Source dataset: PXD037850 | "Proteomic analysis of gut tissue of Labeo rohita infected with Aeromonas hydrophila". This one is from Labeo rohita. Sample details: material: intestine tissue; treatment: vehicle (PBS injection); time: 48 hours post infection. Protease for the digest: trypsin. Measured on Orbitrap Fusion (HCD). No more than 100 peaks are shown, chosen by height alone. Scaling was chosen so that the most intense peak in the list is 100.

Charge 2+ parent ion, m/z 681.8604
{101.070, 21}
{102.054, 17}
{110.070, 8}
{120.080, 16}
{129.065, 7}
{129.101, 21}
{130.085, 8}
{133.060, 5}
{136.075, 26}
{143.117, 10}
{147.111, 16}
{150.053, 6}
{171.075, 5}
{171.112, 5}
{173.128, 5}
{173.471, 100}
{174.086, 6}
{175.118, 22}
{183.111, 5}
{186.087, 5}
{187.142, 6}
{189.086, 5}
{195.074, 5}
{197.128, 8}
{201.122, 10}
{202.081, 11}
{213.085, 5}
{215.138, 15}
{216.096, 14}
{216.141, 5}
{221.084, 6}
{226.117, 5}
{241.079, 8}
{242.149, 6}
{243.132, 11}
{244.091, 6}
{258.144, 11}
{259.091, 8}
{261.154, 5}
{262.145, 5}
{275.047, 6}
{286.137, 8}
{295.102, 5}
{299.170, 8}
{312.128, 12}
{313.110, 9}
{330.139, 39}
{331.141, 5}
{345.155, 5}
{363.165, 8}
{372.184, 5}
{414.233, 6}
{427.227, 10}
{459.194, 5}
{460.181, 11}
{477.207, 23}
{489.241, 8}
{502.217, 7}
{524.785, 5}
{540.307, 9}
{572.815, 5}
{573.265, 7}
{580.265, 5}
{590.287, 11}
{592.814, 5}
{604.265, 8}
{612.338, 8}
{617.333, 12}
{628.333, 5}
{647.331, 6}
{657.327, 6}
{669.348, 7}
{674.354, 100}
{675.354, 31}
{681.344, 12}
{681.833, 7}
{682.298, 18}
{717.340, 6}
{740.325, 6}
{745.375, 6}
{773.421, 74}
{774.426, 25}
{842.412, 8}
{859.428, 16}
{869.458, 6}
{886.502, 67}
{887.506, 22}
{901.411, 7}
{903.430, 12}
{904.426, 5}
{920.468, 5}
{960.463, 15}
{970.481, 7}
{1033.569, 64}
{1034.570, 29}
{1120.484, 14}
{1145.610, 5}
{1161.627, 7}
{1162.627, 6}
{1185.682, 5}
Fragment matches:
175.118  y1 +R
262.145  y2 +S
617.333  y5 +NQL
674.354  y6 +G
773.421  y7 +V
886.502  y8 +L
1033.569  y9 +F
1161.627  y10 +Q
202.081  b2 +NS
330.139  b3 +Q
477.207  b4 +F
590.287  b5 +L
657.327  y6-NH3
312.128  b3-H2O
313.110  b3-NH3
459.194  b4-H2O
460.181  b4-NH3
573.265  b5-NH3
842.412  b8-H2O
174.086  a2
173.128  int(LS-CO)
183.111  int(LS-H2O)
201.122  int(LS)
216.096  int(SQ)
242.149  int(QL)
345.155  int(SQF-H2O)
363.165  int(SQF)
101.070  immonium Q
120.080  immonium F
331.141  b3 13C
675.354  y6 13C
774.426  y7 13C
887.506  y8 13C
1034.570  y9 13C
1162.627  y10 13C
Interpretation: NSQFLVGNQLSR (confident)
Modifications: none
Explained intensity: 53%
Order not fixed by the main ion series: N1-S2, N8-L10